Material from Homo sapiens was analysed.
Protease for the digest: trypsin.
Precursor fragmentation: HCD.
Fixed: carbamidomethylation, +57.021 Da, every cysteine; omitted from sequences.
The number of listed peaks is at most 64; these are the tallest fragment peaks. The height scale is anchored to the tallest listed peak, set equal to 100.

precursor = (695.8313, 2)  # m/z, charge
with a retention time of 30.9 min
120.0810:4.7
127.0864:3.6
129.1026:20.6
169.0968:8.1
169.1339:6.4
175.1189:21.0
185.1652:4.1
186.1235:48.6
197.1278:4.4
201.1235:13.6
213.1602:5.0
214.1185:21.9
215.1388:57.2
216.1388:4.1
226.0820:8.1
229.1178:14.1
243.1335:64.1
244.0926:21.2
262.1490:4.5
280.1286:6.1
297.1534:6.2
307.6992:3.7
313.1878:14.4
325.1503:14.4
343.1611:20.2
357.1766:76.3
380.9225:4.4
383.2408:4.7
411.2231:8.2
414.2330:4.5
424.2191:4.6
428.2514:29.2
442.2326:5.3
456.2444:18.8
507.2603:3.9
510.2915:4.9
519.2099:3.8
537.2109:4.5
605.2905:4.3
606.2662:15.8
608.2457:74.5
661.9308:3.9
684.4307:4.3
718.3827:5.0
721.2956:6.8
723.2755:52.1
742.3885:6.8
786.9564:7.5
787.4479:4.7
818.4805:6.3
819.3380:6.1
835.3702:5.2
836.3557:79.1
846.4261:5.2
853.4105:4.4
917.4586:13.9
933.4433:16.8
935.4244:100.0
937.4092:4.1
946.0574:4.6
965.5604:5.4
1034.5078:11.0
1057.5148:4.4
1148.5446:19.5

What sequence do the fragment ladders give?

The precursor's neutral mass is 1389.648 Da, given m/z 695.8313 and charge 2+.

y ions, from the C-terminus, starting at water plus a proton (19.018):
y1 175.1189: +156.1011 = R
y2 262.1490: +87.0301 = S
y4 537.2109: +275.0619 = a gap consistent with C(+57.02) + D
y5 608.2457: +71.0348 = A
y6 723.2755: +115.0298 = D
y7 836.3557: +113.0802 = L/I
y8 935.4244: +99.0687 = V
y10 1148.5446: +213.1202 = a gap consistent with G + R, or N + V
Remaining mass between the last y ion and MH+: 242.11 = a gap consistent with E + L/I, or N + Q

b ions in order from the N-terminus, measured from a proton (1.007):
b2 243.1335: +242.1262 = a gap consistent with E + L/I, or K + N
b3 357.1766: +114.0431 = N
b4 456.2444: +99.0678 = V

Putting the steps together: {242.1262}NVVLDA{275.0619}SR. This is not a full sequence. Leu and Ile weigh the same, so both are written L.

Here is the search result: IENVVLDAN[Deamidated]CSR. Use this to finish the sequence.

Gap 242.1262 -> IE (242.127)
Gap 275.0619 -> N[Deamidated]C[Carbamidomethyl] (275.058)
The peptide's calculated mass is 1389.656 Da.

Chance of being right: 99%
Fragment matches:
| m/z | ion |
|---|---|
| 175.1189 | y1 |
| 185.1652 | internal VL-CO |
| 186.1235 | internal NV-CO |
| 201.1235 | internal LD-CO |
| 213.1602 | internal VL |
| 214.1185 | internal NV |
| 215.1388 | a2 |
| 226.0820 | internal EN-H2O |
| 229.1178 | internal LD |
| 243.1335 | b2 |
| 244.0926 | internal EN |
| 262.1490 | y2 |
| 313.1878 | internal NVV |
| 325.1503 | internal ENV-H2O |
| 343.1611 | internal ENV |
| 357.1766 | b3 |
| 428.2514 | a4 |
| 442.2326 | internal ENVV |
| 456.2444 | b4 |
| 537.2109 | y4 |
| 608.2457 | y5 |
| 723.2755 | y6 |
| 819.3380 | y7-NH3 |
| 836.3557 | y7 |
| 935.4244 | y8 |
| 1148.5446 | y10 |